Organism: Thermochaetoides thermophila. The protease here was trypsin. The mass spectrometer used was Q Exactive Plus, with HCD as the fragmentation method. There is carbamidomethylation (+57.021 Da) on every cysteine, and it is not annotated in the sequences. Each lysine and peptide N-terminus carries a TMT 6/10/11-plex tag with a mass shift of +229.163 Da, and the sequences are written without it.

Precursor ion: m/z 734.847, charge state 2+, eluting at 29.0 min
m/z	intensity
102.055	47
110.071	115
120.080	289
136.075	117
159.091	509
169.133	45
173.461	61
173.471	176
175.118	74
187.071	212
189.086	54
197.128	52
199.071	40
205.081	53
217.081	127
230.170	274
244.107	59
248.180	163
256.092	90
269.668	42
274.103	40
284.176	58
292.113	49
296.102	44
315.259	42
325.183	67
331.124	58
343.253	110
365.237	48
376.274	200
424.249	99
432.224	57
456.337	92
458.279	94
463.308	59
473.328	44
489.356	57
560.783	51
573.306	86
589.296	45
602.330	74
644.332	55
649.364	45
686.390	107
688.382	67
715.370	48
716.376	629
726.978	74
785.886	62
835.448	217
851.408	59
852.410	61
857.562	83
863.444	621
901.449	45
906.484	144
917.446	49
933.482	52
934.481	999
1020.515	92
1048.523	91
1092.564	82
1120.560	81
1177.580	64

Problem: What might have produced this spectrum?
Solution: LDSGNFAWGSEG
Certainty: very high, 99%
Also possible: none close

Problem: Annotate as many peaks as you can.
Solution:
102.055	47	imm E
110.071	115	n/a
120.080	289	imm F
136.075	117	n/a
159.091	509	imm W
169.133	45	n/a
173.461	61	n/a
173.471	176	n/a
175.118	74	n/a
187.071	212	y2-18
189.086	54	SE-28 internal
197.128	52	n/a
199.071	40	SE-18 internal
205.081	53	y2
217.081	127	SE internal
230.170	274	tag ion
244.107	59	WG internal
248.180	163	n/a
256.092	90	n/a
269.668	42	n/a
274.103	40	y3-18
284.176	58	n/a
292.113	49	y3
296.102	44	n/a
315.259	42	a1
325.183	67	n/a
331.124	58	y4-18
343.253	110	b1
365.237	48	n/a
376.274	200	n/a
424.249	99	n/a
432.224	57	n/a
456.337	92	n/a
458.279	94	b2
463.308	59	n/a
473.328	44	n/a
489.356	57	n/a
560.783	51	n/a
573.306	86	n/a
589.296	45	n/a
602.330	74	b4
644.332	55	n/a
649.364	45	n/a
686.390	107	n/a
688.382	67	a5
715.370	48	n/a
716.376	629	b5
726.978	74	n/a
785.886	62	n/a
835.448	217	a6
851.408	59	n/a
852.410	61	n/a
857.562	83	n/a
863.444	621	b6
901.449	45	n/a
906.484	144	a7
917.446	49	b7-17
933.482	52	n/a
934.481	999	b7
1020.515	92	n/a
1048.523	91	n/a
1092.564	82	a8
1120.560	81	b8
1177.580	64	b9

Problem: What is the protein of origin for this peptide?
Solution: 40S ribosomal protein S8 (CTHT_0005360, G0RY45, Chaetomium thermophilum), residues 60 to 71.